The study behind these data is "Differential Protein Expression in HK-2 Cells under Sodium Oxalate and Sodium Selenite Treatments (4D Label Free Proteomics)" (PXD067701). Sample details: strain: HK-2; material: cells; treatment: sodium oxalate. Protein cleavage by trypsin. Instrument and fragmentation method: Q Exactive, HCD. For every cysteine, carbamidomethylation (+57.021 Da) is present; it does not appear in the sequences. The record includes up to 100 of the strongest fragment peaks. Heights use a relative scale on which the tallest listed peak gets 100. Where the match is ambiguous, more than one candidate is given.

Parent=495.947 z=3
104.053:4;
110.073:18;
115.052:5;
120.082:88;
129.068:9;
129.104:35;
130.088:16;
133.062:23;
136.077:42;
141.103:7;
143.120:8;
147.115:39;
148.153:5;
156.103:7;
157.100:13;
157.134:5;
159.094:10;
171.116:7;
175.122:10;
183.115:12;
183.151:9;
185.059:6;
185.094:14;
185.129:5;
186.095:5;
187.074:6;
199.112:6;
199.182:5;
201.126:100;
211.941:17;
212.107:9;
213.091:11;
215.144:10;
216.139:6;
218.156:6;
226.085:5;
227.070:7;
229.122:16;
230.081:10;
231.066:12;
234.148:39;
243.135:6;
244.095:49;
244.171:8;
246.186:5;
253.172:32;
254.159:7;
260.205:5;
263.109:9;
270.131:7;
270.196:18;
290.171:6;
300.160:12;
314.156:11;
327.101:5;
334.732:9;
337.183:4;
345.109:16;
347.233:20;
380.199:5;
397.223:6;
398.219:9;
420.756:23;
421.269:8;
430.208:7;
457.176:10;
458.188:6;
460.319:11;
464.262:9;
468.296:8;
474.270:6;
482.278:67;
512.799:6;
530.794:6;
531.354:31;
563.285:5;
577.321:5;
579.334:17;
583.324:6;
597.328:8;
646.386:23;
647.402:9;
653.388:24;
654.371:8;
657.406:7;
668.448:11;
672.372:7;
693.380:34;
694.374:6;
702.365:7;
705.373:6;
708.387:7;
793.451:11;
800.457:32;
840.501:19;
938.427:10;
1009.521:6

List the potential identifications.
LRPDPNFDALISK (prob. 0.99)

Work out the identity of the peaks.
y1 +K: 147.115
y2 +S: 234.148
y3 +I: 347.233
y4 +L: 460.319
y5 +A: 531.354
y6 +D: 646.386
y7 +F: 793.451
b2 +LR: 270.196
b4 +PD: 482.278
b5 +P: 579.334
b5^2: 290.171
b6 +N: 693.380
y1-H2O: 129.104
y1-NH3: 130.088
y2-H2O: 216.139
b2-NH3: 253.172
b3-H2O^2: 175.122
b4-H2O: 464.262
internal DAL: 300.160
immonium F: 120.082